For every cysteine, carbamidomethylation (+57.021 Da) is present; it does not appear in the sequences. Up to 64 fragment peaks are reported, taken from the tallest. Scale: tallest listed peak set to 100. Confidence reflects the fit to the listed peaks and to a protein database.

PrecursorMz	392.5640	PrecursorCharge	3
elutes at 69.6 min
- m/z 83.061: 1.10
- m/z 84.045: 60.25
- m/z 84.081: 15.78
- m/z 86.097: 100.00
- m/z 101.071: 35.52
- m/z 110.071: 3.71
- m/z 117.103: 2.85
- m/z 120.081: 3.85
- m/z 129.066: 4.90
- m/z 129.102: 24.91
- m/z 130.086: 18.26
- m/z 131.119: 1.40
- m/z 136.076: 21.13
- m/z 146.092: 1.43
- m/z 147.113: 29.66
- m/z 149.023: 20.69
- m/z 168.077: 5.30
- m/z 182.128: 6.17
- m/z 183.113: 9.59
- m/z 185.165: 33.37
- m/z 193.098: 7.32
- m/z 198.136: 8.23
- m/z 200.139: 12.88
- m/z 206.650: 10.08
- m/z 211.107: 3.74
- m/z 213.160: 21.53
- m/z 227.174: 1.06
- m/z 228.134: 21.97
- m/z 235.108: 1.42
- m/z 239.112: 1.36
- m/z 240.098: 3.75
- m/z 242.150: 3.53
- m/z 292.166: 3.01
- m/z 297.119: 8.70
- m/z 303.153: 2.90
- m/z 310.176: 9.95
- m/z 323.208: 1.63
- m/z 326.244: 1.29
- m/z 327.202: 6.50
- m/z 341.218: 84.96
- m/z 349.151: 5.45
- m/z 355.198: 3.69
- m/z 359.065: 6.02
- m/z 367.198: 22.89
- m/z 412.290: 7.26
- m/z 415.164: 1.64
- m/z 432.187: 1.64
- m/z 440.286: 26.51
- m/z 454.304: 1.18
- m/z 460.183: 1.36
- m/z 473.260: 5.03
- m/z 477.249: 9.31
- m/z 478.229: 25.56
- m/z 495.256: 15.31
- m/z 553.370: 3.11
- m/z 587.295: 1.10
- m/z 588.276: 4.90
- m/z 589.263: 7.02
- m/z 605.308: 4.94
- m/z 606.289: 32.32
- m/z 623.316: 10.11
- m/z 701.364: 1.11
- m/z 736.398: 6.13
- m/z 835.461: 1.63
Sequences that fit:
* IVQVLQQGYK 0.99
Chemical formula: C54H90N14O15; Calculated monoisotopic mass: 1174.6710 Da; Mass error: -0.7 ppm; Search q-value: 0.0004; Taxon: Helicobacter pylori
Marked peaks:
- immonium Q-17, 84.05
- immonium K-17, 84.08
- immonium L/I, 86.10
- immonium Q, 101.07
- y1-18, 129.10
- y1-17, 130.09
- immonium Y, 136.08
- y1, 147.11
- a2, 185.17
- int(VQ-28), 200.14
- b2, 213.16
- int(VQ), 228.13
- int(LQ), 242.15
- y2-18, 292.17
- y2, 310.18
- b3-18, 323.21
- int(VQV), 327.20
- b3, 341.22
- int(QGY), 349.15
- y3, 367.20
- a4, 412.29
- b4, 440.29
- y4-18, 477.25
- y4-17, 478.23
- y4, 495.26
- b5, 553.37
- y5-17, 606.29
- y5, 623.32
- y6, 736.40
- y7, 835.46

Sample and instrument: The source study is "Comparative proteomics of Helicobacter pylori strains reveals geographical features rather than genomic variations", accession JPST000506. The sample: organism: Helicobacter pylori. Proteins were cut into peptides with trypsin.